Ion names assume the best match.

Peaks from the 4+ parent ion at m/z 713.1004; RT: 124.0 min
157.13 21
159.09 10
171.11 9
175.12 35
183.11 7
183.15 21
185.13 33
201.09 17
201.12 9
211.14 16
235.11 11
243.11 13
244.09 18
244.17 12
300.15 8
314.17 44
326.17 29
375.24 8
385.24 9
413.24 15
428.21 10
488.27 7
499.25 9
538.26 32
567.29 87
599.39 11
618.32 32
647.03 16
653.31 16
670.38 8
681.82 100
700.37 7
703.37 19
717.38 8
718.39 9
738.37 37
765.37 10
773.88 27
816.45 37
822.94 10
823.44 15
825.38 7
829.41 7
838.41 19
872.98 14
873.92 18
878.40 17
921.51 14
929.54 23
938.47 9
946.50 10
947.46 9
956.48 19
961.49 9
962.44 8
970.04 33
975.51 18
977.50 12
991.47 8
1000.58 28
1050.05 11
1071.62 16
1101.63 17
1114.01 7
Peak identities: y12^2 681.82, y9^2 567.29, b3 314.17, y13^2 738.37, y1 175.12, b2 185.13, y4 538.26, int. EVP 326.17, y14^2 773.88, a2 157.13, int. PL-28 183.15, y15^2 838.41, b9 956.48, int. QD 244.09, y16^2 873.92, int. AE 201.09, y7 878.40, y11^2 653.31, int. PL 211.14, b4 413.24, int. SF 235.11, y14-17^2 765.37, int. LG 171.11, a4 385.24, y17^2 947.46, b9-18 938.47, int. AEV 300.15, y20^2 1114.01
Assignment: LAEVPLDMSFAEALGGDVRPQDAYER (99%)
Modified residues: none
Elemental formula: C124H193N33O42S
Error: +0.8 ppm
Backbone bonds with an ion: 15 of 25
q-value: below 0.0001
Source protein: Glucose-6-phosphate 1-dehydrogenase (zwf-2, Q5LP19)

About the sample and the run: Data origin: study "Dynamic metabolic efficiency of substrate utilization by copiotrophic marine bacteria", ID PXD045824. Species listed for the study: Alteromonas macleodii and Ruegeria pomeroyi DSS-3. Sample details: strain: DSS-3; material: cells; medium: glucose + acetate. Proteins were cut into peptides with trypsin. Mass spectrometer used: Orbitrap Fusion.